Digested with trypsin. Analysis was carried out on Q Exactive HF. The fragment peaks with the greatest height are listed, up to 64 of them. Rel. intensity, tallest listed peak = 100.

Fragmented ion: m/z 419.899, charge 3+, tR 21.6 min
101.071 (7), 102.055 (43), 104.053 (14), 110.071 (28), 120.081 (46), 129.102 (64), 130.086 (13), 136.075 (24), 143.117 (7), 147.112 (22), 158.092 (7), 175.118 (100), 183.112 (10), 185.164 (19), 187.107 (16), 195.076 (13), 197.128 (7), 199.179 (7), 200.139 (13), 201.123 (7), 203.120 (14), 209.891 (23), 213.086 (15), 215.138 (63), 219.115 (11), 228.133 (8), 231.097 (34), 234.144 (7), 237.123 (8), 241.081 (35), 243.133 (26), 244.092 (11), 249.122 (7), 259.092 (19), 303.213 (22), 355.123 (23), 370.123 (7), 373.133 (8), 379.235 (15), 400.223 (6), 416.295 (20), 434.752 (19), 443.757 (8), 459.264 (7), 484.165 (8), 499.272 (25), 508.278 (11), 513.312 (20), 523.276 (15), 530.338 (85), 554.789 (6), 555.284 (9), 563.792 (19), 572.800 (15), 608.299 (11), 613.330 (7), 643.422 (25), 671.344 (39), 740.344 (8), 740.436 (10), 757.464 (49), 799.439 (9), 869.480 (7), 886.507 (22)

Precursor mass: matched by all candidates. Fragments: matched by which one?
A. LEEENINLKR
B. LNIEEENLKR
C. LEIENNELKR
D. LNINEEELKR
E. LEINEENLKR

Candidate A, LEEENINLKR. The number of matched b and y ions is 12 for A, 6 for B, 6 for C, 5 for D and 7 for E.

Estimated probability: 99%
Identified fragments: 175.118 y1, 303.213 y2, 416.295 y3, 530.338 y4, 643.422 y5, 757.464 y6, 379.235 y6++, 886.507 y7, 443.757 y7++, 508.278 y8++, 572.800 y9++, 243.133 b2, 158.092 y1-NH3, 200.139 y3-NH3++, 513.312 y4-NH3, 740.436 y6-NH3, 869.480 y7-NH3, 434.752 y7-H2O++, 499.272 y8-H2O++, 563.792 y9-H2O++, 215.138 a2, 228.133 int(NI), 231.097 int(EE-CO), 241.081 int(EE-H2O), 244.092 int(EN), 259.092 int(EE), 355.123 int(EEN-H2O), 373.133 int(EEN), 102.055 Imm-E